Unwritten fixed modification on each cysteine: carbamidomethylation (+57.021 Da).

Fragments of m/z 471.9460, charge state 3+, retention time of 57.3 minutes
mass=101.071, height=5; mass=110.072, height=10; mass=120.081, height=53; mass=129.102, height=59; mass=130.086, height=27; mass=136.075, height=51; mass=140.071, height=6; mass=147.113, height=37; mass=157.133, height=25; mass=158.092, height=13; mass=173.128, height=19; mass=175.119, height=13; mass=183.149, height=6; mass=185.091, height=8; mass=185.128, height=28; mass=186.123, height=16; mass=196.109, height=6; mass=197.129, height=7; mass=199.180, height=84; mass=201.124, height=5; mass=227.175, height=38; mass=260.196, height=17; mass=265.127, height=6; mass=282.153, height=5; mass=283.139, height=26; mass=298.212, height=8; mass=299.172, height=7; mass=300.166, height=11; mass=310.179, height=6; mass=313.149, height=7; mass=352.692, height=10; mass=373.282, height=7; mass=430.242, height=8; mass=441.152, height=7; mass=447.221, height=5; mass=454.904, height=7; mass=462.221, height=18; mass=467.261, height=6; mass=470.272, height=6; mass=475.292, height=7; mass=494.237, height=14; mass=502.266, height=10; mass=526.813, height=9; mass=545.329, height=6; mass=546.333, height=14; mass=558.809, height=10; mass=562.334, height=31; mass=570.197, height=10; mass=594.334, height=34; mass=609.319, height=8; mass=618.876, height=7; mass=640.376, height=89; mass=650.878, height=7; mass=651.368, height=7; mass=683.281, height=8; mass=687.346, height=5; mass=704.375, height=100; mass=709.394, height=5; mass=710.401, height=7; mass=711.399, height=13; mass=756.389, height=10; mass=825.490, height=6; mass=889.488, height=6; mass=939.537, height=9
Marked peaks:
158.092,y_1-NH3
175.119,y_1
199.180,a_2
227.175,b_2
298.212,b_3
299.172,int(ALN)
300.166,int(NGK)
352.692,y_6++
430.242,y_4-CH4SO
470.272,y_9-CH4SO++
494.237,y_4
502.266,y_9++
526.813,y_10-CH4SO++
558.809,y_10++
562.334,y_11-CH4SO++
594.334,y_11++
618.876,y_12-CH4SO++
640.376,y_6-CH4SO
650.878,y_12++
687.346,y_6-NH3
704.375,y_6
825.490,y_8-CH4SO
889.488,y_8
939.537,y_9-CH4SO
Best hit: LLALNGKPIATM(+15.99)R [99%]
PTMs: oxidation on M12
Error: -0.8 ppm
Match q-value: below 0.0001
Protein match: DNA-protecting protein, ferritin (BATR1942_13110, A0ABN3ZCV6)
Species: Bacillus atrophaeus

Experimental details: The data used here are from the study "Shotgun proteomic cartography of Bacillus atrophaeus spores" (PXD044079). Organism(s): Bacillus atrophaeus ATCC 9372. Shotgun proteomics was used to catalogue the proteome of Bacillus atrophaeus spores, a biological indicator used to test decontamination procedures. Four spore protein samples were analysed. Conditions of this sample: strain: ATCC 9372; material: spores; extract: SDS-PAGE single band, trypsin digest. The protease used was trypsin. Which instrument? Q Exactive HF.